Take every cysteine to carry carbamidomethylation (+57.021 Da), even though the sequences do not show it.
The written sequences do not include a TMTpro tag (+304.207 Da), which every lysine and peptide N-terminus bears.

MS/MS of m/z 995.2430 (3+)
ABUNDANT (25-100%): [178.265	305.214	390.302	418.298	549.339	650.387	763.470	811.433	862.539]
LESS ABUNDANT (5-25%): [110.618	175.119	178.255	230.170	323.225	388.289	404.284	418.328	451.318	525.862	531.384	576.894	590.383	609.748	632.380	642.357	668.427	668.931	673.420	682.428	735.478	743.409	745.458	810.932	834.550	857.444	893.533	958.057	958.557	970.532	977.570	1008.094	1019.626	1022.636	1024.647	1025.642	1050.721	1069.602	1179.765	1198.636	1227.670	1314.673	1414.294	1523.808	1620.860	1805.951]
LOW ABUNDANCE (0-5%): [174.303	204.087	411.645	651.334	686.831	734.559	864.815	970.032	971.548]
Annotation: y1 175.119; tag ion 305.214; a1 390.302; b1 418.298; b4++ 525.862; b2 531.384; b5++ 590.383; y6 642.357; PPIDEV internal 651.334; b7-H2O++ 673.420; b7++ 682.428; y7 743.409; y15++ 810.932; y8 857.444; b11++ 893.533; b12++ 958.057; b12++ iso1 958.557; y9 970.532; b4 1050.721; y10 1069.602; b5 1179.765; y11 1198.636; y14 1523.808; y15 1620.860
Best candidate: LLSKEPSPPIDEVINTPGVVDR, 0.99
Mods: only the fixed ones
Formula: C121[13C]14H225N29[15N]4O41
Calculated monoisotopic mass: 2982.6887 Da
Mass error: +6.2 ppm
Share of listed intensity explained: 41%
Cleavages seen: 13 of 21
Protein: Importin subunit alpha-7 (Kpna6, O35345)
Position in protein: 107-128
Protein's organism: Mus musculus
Stretches of unproven order: S3-K4, P6-S7, P9-D11, P17-D21

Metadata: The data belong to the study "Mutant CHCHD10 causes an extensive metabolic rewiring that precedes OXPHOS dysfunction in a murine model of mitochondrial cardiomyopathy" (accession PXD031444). The sample was obtained from Mus musculus. Experimental condition: material: heart. Digestion protease: trypsin. Which instrument and fragmentation? Orbitrap Fusion Lumos and HCD.